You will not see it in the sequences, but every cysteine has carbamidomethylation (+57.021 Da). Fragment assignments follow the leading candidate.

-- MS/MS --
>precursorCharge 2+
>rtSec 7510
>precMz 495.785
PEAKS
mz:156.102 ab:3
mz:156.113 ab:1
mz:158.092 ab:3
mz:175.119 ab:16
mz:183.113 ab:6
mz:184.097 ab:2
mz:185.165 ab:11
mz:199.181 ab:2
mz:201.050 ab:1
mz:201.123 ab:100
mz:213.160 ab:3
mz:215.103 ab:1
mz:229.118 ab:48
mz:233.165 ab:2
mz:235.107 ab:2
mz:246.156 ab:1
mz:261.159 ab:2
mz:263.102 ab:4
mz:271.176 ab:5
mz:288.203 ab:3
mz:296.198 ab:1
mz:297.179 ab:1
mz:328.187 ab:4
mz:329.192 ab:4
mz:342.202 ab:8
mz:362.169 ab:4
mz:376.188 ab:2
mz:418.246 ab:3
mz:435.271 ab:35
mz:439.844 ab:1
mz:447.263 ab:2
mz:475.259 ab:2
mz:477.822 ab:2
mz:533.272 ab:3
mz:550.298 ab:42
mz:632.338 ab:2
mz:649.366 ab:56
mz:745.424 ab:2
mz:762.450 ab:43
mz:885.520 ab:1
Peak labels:
- y1, 175.119
- y2, 288.203
- y3, 435.271
- y4, 550.298
- y5, 649.366
- y6, 762.450
- b2, 229.118
- b3, 342.202
- y1-NH3, 158.092
- y2-NH3, 271.176
- y3-NH3, 418.246
- y4-NH3, 533.272
- y5-NH3, 632.338
- y6-NH3, 745.424
- a2, 201.123
- internal-LV-CO, 185.165
- internal-LV, 213.160
- internal-VD, 215.103
- internal-FL-CO, 233.165
- internal-DF-CO, 235.107
- internal-FL, 261.159
- internal-DF, 263.102
- internal-LVD, 328.187
- internal-VDF, 362.169
- internal-DFL, 376.188
Likeliest peptide: DLLVDFLR
Match confidence: 99%
Alternatives: nothing close
PTMs: none | Molecular formula: C46H75N11O13 | Protein match: Carbon-monoxide dehydrogenase, small subunit (coxS-1, Q5LT96) | Taxon: Ruegeria pomeroyi | Observed mass: 989.555 Da | Order not shown by the fragments: D1-L2

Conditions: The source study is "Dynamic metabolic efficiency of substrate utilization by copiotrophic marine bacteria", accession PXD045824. Species listed for the study: Alteromonas macleodii and Ruegeria pomeroyi DSS-3. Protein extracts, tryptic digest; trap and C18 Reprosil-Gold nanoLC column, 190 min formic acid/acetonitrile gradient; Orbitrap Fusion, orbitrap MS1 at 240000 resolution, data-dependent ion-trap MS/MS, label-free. Sample details: strain: DSS-3; material: cells; medium: acetate. Digested with trypsin. Recorded on Orbitrap Fusion.